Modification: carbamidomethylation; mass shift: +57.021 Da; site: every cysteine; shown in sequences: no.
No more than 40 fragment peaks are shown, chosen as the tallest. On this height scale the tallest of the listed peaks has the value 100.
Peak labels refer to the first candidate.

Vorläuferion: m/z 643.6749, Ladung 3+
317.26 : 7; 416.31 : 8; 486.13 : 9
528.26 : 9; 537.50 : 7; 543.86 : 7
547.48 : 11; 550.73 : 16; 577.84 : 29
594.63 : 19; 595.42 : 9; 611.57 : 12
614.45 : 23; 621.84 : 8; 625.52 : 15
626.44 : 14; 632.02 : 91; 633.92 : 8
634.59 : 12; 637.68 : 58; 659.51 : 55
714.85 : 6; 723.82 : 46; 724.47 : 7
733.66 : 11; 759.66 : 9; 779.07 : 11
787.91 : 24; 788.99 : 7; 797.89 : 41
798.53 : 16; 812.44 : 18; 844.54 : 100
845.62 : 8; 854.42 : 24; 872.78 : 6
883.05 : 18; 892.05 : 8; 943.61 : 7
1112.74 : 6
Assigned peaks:
317.26	y(3)
550.73	b(9)-NH3++ or b(9)-H2O++
577.84	y(11)++
614.45	y(6)
637.68	parent-H2O+++
659.51	y(12)++
714.85	y(13)-H2O++
723.82	y(13)++
733.66	b(13)-H2O++
779.07	y(14)-H2O++
787.91	y(14)++
797.89	b(14)-H2O++
812.44	y(8)
844.54	y(15)++
854.42	b(15)-H2O++
883.05	b(16)-H2O++
Best match: QLLQEYGREPTPAEIGK - very high
Monoisotopic mass: 1928.0003 Da
Error: +1.3 ppm
Residues the ladder does not order: Q1-L2, G7-E9, P10-T11, P12-E14, I15-K17

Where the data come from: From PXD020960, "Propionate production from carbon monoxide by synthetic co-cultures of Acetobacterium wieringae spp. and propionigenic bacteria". The study's record names Acetobacterium wieringae and Anaerotignum neopropionicum DSM 3847. Sample conditions: strain: Acetobacterium wieringae strain JM + Anaerotignum neopropionicum DSM 3847; material: cell pellet; treatment: carbon monoxide with 20 mM acetate; medium: basal medium with 1 mM formate, 0.1 g/L yeast extract, 20 mM acetate, CO/N2/CO2 (50:30:20) headspace; time: day 4; extract: SDS lysate, in-gel trypsin digest; fraction: gel slice 2. The proteins had been digested by trypsin. MS instrument: LTQ Orbitrap | fragmentation: CID. Low-resolution MS/MS; allow 0.5 m/z on fragment masses.